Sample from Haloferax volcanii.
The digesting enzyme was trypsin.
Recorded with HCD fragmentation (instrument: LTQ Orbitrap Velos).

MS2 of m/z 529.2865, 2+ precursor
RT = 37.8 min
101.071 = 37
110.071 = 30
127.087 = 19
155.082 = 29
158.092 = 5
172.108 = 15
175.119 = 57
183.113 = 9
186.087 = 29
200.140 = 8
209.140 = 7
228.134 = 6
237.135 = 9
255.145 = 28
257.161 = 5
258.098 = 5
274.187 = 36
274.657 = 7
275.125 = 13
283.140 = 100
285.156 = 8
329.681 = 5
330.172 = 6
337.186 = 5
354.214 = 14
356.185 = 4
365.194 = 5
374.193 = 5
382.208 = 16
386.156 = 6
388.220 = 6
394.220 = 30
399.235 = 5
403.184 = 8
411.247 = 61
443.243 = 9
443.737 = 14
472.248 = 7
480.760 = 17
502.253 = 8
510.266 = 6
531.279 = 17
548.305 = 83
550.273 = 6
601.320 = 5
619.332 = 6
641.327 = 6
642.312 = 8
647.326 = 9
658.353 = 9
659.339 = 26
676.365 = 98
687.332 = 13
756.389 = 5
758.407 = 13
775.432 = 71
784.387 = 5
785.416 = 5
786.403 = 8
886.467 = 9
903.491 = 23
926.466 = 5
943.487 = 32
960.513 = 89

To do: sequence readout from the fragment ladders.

Neutral mass 1056.558 Da (precursor m/z 529.2865, 2+).

y-ion series, C-terminus onward, starting at 19.018 (water plus a proton):
y1 175.119: +156.101 = R
y2 274.187: +99.068 = V
y3 411.247: +137.060 = H
y4 548.305: +137.058 = H
y5 676.365: +128.060 = Q
y6 775.432: +99.067 = V
y7 903.491: +128.059 = Q
y8 960.513: +57.022 = G
MH+ exceeds the last y ion by 97.05, corresponding to P

b series from the N-terminal end, starting value H+ (1.007):
b2 155.082: +154.075 = a gap consistent with G + P
b3 283.140: +128.058 = Q
b4 382.208: +99.068 = V
b5 510.266: +128.058 = Q
b6 647.326: +137.060 = H
b7 784.387: +137.061 = H
MH+ - H2O - last b ion: 255.17 = a gap consistent with R + V

The peptide in the match is PGQVQHHVR, at 1056.558 Da by calculation.

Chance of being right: 0.99
Fragment matches: 283.140 b3 | 676.365 y5 | 960.513 y8 | 548.305 y4 | 775.432 y6 | 411.247 y3 | 175.119 y1 | 101.071 imm(Q) | 274.187 y2 | 943.487 y8-NH3 | 110.071 imm(H) | 394.220 y3-NH3 | 155.082 b2 | 186.087 internal GQ | 255.145 a3 | 659.339 y5-NH3 | 903.491 y7 | 127.087 a2 | 480.760 y8²⁺ | 531.279 y4-NH3 | 382.208 b4 | 443.737 y7-NH3²⁺ | 354.214 a4 | 275.125 internal HH | 758.407 y6-NH3 | 237.135 internal HV | 886.467 y7-NH3 | 647.326 b6 | 285.156 internal GQV | 200.140 internal QV-CO | 403.184 internal QHH | 502.253 internal VQHH | 472.248 y8-NH3²⁺ | 274.657 y4²⁺ | 209.140 internal HV-CO | 228.134 internal QV | 619.332 a6 | 388.220 y6²⁺ | 330.172 y5-NH3²⁺ | 510.266 b5 | 784.387 b7 | 374.193 internal HHV | 158.092 y1-NH3 | 257.161 y2-NH3 | 365.194 internal VQH | 756.389 a7